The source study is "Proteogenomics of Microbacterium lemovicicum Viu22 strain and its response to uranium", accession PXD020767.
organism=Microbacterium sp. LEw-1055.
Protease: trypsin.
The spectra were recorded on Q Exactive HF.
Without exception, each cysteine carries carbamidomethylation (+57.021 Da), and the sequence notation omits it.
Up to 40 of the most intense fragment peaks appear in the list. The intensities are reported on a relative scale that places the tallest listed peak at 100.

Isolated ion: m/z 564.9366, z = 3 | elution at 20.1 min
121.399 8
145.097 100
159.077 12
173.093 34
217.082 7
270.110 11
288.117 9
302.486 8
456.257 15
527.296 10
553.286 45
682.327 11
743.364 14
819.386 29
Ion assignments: y5 (553.29), y6 (682.33), y7 (819.39), b2 (173.09), a2 (145.10), AS internal (159.08), SE internal (217.08)
Peptide matches: {"TASSEADVLHEPGHSR": 0.90}
Elemental formula: C69H109N23O27; Theoretical neutral mass: 1691.7863 Da; Matched intensity: 76%; Bonds covered: 4 of 15; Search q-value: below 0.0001; Precursor neutral mass: 1691.788 Da; Stretches of unproven order: T1-A2, S3-L9, P12-R16
Probably co-isolated: DATVSEAPPSR [z=2] - b3 (288.12), y4 (456.26), y5 (527.30), y7 (743.36)